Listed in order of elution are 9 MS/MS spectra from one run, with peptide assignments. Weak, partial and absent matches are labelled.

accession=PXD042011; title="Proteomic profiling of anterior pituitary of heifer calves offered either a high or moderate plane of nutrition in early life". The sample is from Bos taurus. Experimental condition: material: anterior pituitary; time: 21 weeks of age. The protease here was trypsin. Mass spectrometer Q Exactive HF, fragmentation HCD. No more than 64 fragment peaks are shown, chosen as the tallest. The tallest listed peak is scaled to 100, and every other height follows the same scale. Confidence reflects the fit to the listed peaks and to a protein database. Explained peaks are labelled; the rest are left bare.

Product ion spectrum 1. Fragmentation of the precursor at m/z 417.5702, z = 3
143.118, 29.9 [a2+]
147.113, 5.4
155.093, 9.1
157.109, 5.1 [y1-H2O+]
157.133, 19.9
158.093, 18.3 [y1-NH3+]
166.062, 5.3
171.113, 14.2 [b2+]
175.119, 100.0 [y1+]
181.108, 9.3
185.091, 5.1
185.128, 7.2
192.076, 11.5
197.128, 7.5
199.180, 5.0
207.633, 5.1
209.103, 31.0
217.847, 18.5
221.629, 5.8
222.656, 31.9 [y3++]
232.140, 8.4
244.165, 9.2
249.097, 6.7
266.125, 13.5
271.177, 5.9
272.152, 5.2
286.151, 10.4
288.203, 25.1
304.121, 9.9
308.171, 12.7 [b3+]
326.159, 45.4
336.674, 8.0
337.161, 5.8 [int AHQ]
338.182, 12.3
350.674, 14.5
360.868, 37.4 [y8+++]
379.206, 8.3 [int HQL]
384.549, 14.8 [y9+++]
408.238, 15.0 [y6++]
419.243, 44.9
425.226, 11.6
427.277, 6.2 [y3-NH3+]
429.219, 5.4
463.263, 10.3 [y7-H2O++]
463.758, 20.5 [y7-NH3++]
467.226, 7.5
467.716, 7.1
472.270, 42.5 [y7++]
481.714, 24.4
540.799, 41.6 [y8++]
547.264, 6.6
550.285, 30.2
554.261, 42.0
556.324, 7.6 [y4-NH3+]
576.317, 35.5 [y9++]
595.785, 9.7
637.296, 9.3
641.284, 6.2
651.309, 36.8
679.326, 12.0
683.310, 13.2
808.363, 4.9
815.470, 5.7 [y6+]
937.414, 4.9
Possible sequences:
#1 VAHQLEELRR	0.99
Mass error: -0.3 ppm
Residues whose order the peaks leave open: L5-E7, L8-R9

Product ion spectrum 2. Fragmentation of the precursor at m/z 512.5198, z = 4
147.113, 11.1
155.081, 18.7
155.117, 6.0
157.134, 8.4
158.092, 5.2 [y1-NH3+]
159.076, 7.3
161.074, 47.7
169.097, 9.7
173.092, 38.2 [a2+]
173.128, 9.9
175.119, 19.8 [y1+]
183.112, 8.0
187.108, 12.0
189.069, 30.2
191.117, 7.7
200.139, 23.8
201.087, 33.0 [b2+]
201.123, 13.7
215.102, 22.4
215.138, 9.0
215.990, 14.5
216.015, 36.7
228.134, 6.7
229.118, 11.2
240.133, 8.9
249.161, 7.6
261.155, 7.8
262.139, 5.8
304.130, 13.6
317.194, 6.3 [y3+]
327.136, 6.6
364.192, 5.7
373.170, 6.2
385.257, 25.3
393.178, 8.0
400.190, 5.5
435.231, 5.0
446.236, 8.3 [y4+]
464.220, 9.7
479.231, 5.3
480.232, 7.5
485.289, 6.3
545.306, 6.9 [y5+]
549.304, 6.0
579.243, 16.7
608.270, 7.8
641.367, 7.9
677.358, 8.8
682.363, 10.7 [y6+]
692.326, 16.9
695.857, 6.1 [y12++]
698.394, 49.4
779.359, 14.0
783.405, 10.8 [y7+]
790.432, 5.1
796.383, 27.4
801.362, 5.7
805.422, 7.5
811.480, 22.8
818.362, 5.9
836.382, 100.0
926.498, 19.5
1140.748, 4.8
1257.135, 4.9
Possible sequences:
#1 AELSQKVEELHTHVEAAR	0.90
Mass error: +0.3 ppm
Residues whose order the peaks leave open: A1-E2, L3-K6, V7-H11

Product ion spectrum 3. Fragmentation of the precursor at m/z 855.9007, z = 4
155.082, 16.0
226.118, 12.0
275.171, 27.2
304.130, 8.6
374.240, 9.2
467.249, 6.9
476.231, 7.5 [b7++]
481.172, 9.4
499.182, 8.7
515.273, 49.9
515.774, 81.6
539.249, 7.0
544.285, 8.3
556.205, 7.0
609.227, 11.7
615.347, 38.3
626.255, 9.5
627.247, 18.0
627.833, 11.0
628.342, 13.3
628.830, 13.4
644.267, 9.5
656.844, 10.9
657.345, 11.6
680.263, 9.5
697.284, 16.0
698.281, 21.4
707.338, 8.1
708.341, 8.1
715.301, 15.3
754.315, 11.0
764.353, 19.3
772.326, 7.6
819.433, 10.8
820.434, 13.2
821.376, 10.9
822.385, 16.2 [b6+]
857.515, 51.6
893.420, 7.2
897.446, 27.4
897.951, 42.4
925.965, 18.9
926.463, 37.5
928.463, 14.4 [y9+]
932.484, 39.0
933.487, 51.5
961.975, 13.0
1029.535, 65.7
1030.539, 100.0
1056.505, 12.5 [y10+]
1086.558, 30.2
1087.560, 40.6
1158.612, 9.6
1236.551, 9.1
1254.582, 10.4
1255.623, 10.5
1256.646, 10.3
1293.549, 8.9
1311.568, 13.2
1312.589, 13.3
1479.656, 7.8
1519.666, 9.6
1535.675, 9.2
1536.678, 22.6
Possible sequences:
#1 RDWVQHEVGLEDETQEDQAVQGSSQSGHLR	0.60

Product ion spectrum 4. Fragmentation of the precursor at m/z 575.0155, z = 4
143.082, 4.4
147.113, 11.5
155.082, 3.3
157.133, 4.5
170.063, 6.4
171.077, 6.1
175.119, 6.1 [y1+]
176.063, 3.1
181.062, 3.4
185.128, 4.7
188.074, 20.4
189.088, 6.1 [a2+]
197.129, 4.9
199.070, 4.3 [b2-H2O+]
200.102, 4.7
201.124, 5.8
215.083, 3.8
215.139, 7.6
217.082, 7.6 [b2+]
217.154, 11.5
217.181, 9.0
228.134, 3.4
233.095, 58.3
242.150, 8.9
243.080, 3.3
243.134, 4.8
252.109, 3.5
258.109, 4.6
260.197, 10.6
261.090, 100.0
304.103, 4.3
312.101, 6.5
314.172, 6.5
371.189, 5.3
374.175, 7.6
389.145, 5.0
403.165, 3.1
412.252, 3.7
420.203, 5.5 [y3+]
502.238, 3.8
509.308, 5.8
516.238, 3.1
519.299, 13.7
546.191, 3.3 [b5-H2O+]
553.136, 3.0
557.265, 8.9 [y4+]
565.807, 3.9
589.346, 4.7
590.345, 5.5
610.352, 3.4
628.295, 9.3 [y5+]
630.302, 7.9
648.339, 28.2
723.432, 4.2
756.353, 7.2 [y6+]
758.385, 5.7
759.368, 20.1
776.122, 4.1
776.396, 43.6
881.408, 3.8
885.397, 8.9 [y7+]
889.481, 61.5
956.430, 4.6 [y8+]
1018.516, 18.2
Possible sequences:
#1 ESMDTINHATQLAEQAHNMR	0.90
Mass error: +0.2 ppm
Residues whose order the peaks leave open: E1-S2, M3-L12, N18-M19
Apparently also in the isolation window: MELQEMQLK (2+), giving y1+ 147.113, y2+ 260.197, b2+ 261.090, b3+ 374.175, y4+ 519.299, y5+ 648.339, y6+ 776.396, y7+ 889.481, y8+ 1018.516

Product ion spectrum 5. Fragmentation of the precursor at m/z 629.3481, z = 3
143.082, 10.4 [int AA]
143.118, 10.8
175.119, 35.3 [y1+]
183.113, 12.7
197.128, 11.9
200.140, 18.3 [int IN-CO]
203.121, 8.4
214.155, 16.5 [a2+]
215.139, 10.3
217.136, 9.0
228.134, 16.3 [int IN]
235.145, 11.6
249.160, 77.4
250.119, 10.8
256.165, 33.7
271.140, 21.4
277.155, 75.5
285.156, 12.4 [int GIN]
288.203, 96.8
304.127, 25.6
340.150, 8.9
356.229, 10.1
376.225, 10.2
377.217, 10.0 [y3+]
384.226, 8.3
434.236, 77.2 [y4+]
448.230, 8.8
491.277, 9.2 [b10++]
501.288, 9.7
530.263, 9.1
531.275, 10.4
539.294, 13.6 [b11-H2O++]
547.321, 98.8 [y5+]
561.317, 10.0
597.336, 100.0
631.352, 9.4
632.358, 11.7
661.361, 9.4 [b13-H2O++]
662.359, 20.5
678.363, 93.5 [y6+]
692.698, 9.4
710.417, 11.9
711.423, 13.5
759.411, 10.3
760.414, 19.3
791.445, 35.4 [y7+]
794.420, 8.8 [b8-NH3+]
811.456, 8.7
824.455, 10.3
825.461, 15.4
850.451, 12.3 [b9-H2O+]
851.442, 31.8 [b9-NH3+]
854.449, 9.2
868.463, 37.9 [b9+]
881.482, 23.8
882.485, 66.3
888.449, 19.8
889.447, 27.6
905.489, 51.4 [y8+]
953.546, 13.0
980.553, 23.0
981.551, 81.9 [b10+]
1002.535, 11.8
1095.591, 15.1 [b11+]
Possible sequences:
#1 QISRPSAAGINLMIGTTR	0.99
Mass error: +1.1 ppm
Residues whose order the peaks leave open: Q1-G9
Apparently also in the isolation window: IYVGNLPPDIR (2+), giving b2+ 277.155, y2+ 288.203, b3+ 376.225, y5+ 597.336, y6+ 710.417, y8+ 881.482, y9+ 980.553

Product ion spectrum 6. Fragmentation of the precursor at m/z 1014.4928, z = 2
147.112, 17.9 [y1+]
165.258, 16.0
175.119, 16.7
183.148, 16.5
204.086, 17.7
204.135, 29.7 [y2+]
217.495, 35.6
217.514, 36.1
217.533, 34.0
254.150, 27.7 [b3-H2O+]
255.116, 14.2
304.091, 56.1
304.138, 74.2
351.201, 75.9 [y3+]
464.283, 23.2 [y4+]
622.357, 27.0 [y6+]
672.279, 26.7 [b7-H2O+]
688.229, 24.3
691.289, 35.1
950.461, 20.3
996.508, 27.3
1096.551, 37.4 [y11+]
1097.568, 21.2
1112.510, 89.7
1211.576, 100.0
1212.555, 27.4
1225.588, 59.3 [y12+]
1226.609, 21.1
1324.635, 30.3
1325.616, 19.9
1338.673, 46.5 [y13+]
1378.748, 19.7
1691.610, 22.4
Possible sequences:
#1 GTLSDSEIETNSATSAIFGK	0.90
Mass error: +0.8 ppm
Residues whose order the peaks leave open: G1-E7, T10-T14, S15-A16

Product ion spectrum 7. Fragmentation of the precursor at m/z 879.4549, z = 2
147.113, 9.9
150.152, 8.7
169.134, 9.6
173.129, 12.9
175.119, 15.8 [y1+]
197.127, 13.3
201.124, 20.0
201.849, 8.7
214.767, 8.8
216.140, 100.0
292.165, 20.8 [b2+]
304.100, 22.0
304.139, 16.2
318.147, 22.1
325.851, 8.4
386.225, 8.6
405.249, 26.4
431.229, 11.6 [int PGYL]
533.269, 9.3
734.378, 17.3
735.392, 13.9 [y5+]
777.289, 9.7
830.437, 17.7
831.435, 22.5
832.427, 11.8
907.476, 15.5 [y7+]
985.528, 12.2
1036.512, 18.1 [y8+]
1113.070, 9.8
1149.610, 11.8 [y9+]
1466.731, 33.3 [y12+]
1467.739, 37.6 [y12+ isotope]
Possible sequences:
#1 YKPGYLEATLNWFR	0.90
Mass error: +0.9 ppm
Residues whose order the peaks leave open: Y1-K2, P3-Y5, A8-T9, L10-F13

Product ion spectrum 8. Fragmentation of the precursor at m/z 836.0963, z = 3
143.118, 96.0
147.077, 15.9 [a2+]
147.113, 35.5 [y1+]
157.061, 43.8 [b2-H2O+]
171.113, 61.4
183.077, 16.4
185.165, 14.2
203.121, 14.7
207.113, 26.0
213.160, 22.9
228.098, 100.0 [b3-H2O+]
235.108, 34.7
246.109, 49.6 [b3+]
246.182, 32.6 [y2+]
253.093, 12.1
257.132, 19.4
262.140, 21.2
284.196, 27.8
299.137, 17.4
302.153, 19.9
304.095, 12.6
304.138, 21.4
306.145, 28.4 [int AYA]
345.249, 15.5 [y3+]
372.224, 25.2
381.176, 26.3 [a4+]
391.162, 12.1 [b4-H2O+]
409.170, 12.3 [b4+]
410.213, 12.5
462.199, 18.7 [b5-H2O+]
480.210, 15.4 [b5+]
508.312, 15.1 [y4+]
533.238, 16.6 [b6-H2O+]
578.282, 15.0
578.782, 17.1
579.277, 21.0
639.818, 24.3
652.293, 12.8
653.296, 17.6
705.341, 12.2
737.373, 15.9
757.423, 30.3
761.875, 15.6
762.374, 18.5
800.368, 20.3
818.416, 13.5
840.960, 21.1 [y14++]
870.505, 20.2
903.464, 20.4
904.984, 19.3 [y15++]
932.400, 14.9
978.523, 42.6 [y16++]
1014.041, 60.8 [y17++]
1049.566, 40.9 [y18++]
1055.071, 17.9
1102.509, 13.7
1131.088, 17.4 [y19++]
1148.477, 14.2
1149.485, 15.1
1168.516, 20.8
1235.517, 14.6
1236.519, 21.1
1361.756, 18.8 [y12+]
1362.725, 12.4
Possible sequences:
#1 SSAYAAFQYRPPSTWLTAYVVK	0.99
Mass error: -0.9 ppm
Residues whose order the peaks leave open: S1-A3, Y9-R10, P11-A18

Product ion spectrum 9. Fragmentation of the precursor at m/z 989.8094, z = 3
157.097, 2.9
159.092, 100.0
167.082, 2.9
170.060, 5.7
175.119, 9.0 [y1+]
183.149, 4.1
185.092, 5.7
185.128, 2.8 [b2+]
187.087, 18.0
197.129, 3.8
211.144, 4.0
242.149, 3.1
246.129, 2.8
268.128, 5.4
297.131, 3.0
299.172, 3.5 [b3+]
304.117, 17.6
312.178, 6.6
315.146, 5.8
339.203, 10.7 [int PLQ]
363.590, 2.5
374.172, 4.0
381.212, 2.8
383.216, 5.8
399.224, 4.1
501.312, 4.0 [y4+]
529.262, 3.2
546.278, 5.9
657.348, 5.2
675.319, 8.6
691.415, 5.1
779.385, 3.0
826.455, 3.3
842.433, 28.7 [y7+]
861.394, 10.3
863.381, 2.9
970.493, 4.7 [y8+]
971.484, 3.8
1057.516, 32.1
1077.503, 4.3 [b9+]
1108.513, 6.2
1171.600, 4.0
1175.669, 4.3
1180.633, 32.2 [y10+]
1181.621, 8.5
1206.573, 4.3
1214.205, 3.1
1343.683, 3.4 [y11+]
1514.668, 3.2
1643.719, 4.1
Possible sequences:
#1 ALNPNFC[+57.0215]FLQC[+57.0215]TSAYPLQPEDVNLR	0.90
Mass error: +0.3 ppm
Residues whose order the peaks leave open: A1-L2, P4-L9, Q10-A14, P16-L17, P19-D21, V22-L24